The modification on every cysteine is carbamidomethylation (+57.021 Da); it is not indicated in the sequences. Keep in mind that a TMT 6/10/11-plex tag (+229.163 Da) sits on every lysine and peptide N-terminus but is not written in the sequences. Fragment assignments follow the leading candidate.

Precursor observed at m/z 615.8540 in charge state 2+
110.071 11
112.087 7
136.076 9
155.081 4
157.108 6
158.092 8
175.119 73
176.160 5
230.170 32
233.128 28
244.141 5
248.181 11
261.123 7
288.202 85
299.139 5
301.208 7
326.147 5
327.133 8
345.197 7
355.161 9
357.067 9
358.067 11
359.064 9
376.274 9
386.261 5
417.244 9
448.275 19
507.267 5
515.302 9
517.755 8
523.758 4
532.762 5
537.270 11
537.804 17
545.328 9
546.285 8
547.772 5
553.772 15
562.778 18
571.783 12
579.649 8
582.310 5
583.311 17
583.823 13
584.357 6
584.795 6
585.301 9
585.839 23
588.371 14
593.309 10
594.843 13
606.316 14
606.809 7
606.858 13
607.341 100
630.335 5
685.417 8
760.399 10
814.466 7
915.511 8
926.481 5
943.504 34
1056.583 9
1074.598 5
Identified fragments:
| m/z | ion |
|---|---|
| 175.119 | y1 |
| 288.202 | y2 |
| 417.244 | y3 |
| 546.285 | y4 |
| 685.417 | b4 |
| 814.466 | b5 |
| 943.504 | b6 |
| 1056.583 | b7 |
| 157.108 | y1-H2O |
| 158.092 | y1-NH3 |
| 926.481 | b6-NH3 |
| 915.511 | a6 |
| 607.341 | prec-NH3 2+ |
| 112.087 | Imm-R-NH3 |
| 230.170 | tag ion |
Candidates, best first:
* GRLEEELR, probability 95%
Molecular formula: C49[13C]4H92N15[15N]O17
Backbone bonds with an ion: 4 of 7
Precursor neutral mass: 1229.693 Da
Order not shown by the fragments: G1-E4

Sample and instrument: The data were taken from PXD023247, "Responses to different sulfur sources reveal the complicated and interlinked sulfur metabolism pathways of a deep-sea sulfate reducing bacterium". Taxonomy: Oceanidesulfovibrio marinus. Peptides were produced with trypsin as the protease. The fragmentation method was HCD, and the measurements were made on Q Exactive Plus.